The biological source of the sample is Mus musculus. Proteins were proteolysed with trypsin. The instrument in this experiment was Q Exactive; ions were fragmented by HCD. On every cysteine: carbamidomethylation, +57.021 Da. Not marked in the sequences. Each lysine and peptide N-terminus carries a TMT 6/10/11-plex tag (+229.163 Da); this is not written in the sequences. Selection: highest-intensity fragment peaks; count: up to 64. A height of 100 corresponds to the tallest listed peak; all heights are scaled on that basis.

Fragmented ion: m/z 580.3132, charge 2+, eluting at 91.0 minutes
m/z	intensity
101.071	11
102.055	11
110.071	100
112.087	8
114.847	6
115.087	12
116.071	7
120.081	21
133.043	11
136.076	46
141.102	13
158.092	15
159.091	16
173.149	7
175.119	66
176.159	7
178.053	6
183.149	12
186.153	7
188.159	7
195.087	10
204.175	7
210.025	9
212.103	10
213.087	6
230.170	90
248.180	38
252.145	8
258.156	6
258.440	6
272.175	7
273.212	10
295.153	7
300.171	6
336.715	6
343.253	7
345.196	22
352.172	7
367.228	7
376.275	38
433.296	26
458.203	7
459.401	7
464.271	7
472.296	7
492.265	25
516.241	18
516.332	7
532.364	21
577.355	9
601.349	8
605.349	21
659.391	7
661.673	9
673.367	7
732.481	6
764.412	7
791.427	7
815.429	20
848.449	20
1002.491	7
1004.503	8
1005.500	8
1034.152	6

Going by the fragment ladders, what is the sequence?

Precursor (2+) at m/z 580.3132: neutral mass 1158.612 Da.

Reading the b ions from the N-terminus, with a proton (1.007) as the start:
b1 345.196: +344.189 = D with the terminal +229.16
b2 492.265: +147.069 = F
b3 605.349: +113.084 = L/I
b4 791.427: +186.078 = W
b5 848.449: +57.022 = G
Subtract the last b ion from the whole peptide (MH+, less water): 293.16 = a gap (could be H + R, in either order)

From these steps alone: DFLWG{293.16}. Read L as L or I.

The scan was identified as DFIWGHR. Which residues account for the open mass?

Gap 293.16 -> HR (293.160)
The peptide's calculated mass is 1158.614 Da.

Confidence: 95%
Assignments: 175.119 (y1+), 815.429 (y6+), 345.196 (b1+), 492.265 (b2+), 605.349 (b3+), 791.427 (b4+), 848.449 (b5+), 158.092 (y1-NH3+), 295.153 (y2-NH3+), 352.172 (y3-NH3+), 464.271 (a2+), 577.355 (a3+), 110.071 (immonium H), 112.087 (immonium R-NH3), 120.081 (immonium F), 159.091 (immonium W), 230.170 (tag ion)